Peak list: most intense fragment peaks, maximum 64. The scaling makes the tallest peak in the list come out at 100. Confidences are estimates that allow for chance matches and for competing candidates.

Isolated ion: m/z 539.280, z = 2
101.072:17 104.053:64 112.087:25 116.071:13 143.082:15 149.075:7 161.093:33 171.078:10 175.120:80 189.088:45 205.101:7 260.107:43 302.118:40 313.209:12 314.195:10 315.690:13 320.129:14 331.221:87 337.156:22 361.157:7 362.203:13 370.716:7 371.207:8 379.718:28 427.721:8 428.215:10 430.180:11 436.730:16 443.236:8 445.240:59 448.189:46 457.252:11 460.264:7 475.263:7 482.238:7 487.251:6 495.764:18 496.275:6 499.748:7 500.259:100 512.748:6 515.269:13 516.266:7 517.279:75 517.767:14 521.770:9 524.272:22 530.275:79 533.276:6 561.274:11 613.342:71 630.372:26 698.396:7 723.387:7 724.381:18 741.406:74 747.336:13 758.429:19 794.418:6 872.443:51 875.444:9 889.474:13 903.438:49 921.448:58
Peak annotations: y4-NH3+ (500.26) | y2+ (331.22) | y1+ (175.12) | parent-H2O++ (530.28) | y6-NH3+ (741.41) | y5-NH3+ (613.34) | immonium M (104.05) | y7++ (445.24) | y7-NH3+ (872.44) | b8+ (903.44) | b4+ (448.19) | b2+ (189.09) | int. MQ (260.11) | b3-H2O+ (302.12) | a2+ (161.09) | y6++ (379.72) | y5+ (630.37) | immonium R-NH3 (112.09) | y6+ (758.43) | y8++ (495.76) | immonium Q (101.07) | y7-NH3++ (436.73) | b3+ (320.13) | y5++ (315.69) | b7+ (747.34) | y7+ (889.47) | y2-H2O+ (313.21) | b4-H2O+ (430.18) | b5+ (561.27) | y2-NH3+ (314.20) | b2-H2O+ (171.08) | int. QIGE (428.22) | a8+ (875.44) | y6-NH3++ (371.21) | y3-NH3+ (443.24) | int. TMQ (361.16) | y6-H2O++ (370.72) | y3+ (460.26) | y8-NH3++ (487.25) | a5+ (533.28)
Peptide candidates:
* STMQIGERR (0.99)
PTMs: none
Chemical formula: C42H76N16O15S
Monoisotopic mass: 1076.5397 Da
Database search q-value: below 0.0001
Protein: Lipoprotein, putative (DVU_0761, Q72E18)
Residues: 62-70
Species: Nitratidesulfovibrio vulgaris
Stretches of unproven order: none

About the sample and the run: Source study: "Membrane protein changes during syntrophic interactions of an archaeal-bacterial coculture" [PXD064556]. Organisms in this study: Nitratidesulfovibrio vulgaris str. Hildenborough and Methanococcus maripaludis S2. Sample details: material: whole cells; medium: CCMA medium, anaerobic, 37 °C; time: stationary phase. The sample was digested using trypsin. Fragmentation by HCD; spectra measured on Orbitrap Exploris 480.